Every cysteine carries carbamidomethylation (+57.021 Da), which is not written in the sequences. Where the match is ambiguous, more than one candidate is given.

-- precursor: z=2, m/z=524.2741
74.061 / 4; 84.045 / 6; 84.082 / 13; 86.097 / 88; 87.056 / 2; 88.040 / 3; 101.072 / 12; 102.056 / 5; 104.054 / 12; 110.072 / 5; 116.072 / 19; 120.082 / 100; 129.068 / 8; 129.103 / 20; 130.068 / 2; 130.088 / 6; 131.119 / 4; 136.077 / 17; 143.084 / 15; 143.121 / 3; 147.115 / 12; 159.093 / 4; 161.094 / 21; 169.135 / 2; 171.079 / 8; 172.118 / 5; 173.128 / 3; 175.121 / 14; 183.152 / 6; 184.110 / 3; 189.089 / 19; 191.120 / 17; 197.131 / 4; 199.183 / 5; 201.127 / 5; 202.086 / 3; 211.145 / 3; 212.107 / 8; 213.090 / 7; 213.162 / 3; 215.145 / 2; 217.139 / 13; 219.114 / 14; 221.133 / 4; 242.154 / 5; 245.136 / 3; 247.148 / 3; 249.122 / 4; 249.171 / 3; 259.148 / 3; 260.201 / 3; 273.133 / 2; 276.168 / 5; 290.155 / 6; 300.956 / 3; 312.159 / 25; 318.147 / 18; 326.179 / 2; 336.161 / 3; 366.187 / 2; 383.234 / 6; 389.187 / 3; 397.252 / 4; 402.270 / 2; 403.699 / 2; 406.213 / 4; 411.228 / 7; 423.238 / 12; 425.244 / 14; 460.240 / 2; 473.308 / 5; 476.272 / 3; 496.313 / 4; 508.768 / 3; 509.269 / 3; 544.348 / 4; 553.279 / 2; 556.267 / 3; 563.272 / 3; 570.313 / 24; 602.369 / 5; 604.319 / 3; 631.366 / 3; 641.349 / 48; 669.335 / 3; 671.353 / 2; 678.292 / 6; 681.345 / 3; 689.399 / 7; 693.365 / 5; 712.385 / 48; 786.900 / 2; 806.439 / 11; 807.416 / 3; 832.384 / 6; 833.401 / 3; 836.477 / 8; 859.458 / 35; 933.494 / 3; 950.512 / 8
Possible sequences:
  STFAAFFTR: firm, 99%
Modified residues: none
Monoisotopic mass: 1046.5185 Da
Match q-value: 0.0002
Measured neutral mass: 1046.534 Da
Termini: one end was not made by the enzyme
Order not shown by the fragments: S1-T2
Explained peaks:
mz,ion
175.121,y1
276.168,y2
423.238,y3
570.313,y4
641.349,y5
712.385,y6
859.458,y7
189.089,b2
336.161,b3
406.213,y3-NH3
553.279,y4-NH3
171.079,b2-H2O
318.147,b3-H2O
389.187,b4-H2O
161.094,a2
290.155,internal FAA
366.187,internal AFF
74.061,Imm-T
120.082,Imm-F

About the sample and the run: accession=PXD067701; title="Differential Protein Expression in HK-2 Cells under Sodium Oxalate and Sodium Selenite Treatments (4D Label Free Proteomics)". Biological source: Homo sapiens. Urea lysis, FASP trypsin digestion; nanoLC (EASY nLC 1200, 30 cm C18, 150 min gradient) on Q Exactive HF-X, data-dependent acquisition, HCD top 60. Experimental condition: strain: HK-2; material: cells; treatment: sodium oxalate. The protein sample was treated with trypsin for digestion. The data were collected using HCD fragmentation.